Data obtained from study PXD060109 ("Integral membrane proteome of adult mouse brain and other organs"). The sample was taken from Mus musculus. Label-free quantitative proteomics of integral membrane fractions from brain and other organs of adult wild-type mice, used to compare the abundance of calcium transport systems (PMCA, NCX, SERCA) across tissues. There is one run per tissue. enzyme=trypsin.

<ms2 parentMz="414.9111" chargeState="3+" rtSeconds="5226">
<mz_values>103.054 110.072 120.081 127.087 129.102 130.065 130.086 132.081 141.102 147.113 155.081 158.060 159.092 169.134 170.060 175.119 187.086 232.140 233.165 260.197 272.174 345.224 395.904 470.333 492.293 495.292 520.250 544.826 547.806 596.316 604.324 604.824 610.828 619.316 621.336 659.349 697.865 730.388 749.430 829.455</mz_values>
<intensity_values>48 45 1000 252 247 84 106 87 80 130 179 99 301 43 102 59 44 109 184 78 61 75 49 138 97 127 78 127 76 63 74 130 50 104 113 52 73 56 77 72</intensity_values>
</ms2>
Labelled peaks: 120.081: immonium F, 127.087: a2, 129.102: y1-H2O, 130.086: y1-NH3, 147.113: y1, 155.081: b2, 260.197: y2, 395.904: y10+++, 470.333: y4, 495.292: y8++, 520.250: int. TFRD, 544.826: y9++
Top candidate: GPVTFRDPLLK (confidence 99%)
Chemical formula: C58H95N15O15
Calculated monoisotopic mass: 1241.7132 Da
Precursor mass error: -1.4 ppm
Bond coverage: 6 of 10
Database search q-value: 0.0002
Protein's organism: Mus musculus
Neutral mass: 1241.711 Da
Residues the ladder does not order: T4-D7, P8-L9
Likely interfering peptide: FIWNSEKKEFLGR/4 at m/z 414.22, with 175.119: y1, 232.140: y2, 345.224: y3, 492.293: y4, 621.336: y5, 749.430: y6